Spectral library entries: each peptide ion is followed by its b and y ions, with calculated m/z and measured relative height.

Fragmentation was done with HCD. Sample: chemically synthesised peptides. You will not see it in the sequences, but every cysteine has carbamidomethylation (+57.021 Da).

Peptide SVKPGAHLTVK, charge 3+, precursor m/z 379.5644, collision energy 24
• 147.113 [17] "y1"
• 187.108 [16] "b2"
• 230.660 [1] "y4²⁺"
• 246.181 [4] "y2"
• 299.190 [7] "y5²⁺"
• 339.190 [15] "b7²⁺"
• 347.229 [7] "y3"
• 363.219 [2] "y7²⁺"
• 395.732 [9] "b8²⁺"
• 411.745 [87] "y8²⁺"
• 446.256 [19] "b9²⁺"
• 460.313 [19] "y4"
• 469.277 [1] "b5"
• 475.793 [100] "y9²⁺"
• 495.790 [8] "b10²⁺"
• 525.327 [2] "y10²⁺"
• 540.314 [7] "b6"
• 597.372 [4] "y5"
• 668.409 [2] "y6"
• 677.373 [6] "b7"
• 725.430 [6] "y7"
• 822.483 [16] "y8"
• 891.505 [1] "b9"

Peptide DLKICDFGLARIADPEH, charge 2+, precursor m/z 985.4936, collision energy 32
• 156.077 [97] "y1"
• 229.118 [5] "b2"
• 285.119 [7] "y2"
• 357.213 [10] "b3"
• 382.172 [100] "y3"
• 470.297 [33] "b4"
• 497.199 [4] "y4"
• 568.236 [6] "y5"
• 630.328 [6] "b5"
• 745.355 [9] "b6"
• 794.911 [12] "b14²⁺"
• 807.391 [9] "y14²⁺"
• 837.421 [5] "y7"
• 871.438 [13] "y15²⁺"
• 907.959 [10] "b16²⁺"
• 908.458 [17] "y8"
• 927.980 [15] "y16²⁺"
• 1078.564 [13] "y10"
• 1225.632 [14] "y11"
• 1340.659 [9] "y12"
• 1473.788 [3] "b13"
• 1500.690 [10] "y13"
• 1588.815 [13] "b14"
• 1613.774 [4] "y14"

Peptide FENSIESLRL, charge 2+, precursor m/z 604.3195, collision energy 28
• 132.102 [5] "y1"
• 277.118 [77] "b2"
• 288.203 [12] "y2"
• 391.161 [18] "b3"
• 401.287 [6] "y3"
• 466.264 [5] "y8²⁺"
• 478.193 [12] "b4"
• 488.319 [34] "y4"
• 538.772 [7] "b9²⁺"
• 591.277 [4] "b5"
• 617.362 [87] "y5"
• 720.320 [2] "b6"
• 730.446 [41] "y6"
• 817.478 [41] "y7"
• 931.521 [100] "y8"
• 1060.563 [13] "y9"

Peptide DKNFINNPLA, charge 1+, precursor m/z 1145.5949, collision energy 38
• 203.139 [15] "y2"
• 244.129 [77] "b2"
• 300.192 [64] "y3"
• 358.172 [100] "b3"
• 505.241 [71] "b4"
• 618.325 [33] "b5"
• 732.367 [27] "b6"

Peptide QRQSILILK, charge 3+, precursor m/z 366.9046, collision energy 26
• 147.113 [47] "y1"
• 187.144 [2] "y3²⁺"
• 207.116 [6] "b3²⁺"
• 243.686 [9] "y4²⁺"
• 250.632 [17] "b4²⁺"
• 260.197 [83] "y2"
• 285.167 [10] "b2"
• 307.174 [2] "b5²⁺"
• 373.281 [45] "y3"
• 413.226 [12] "b3"
• 485.824 [7] "y8²⁺"
• 486.365 [100] "y4"
• 500.258 [85] "b4"
• 599.449 [7] "y5"
• 613.342 [34] "b5"
• 686.481 [3] "y6"
• 726.426 [12] "b6"
• 839.510 [3] "b7"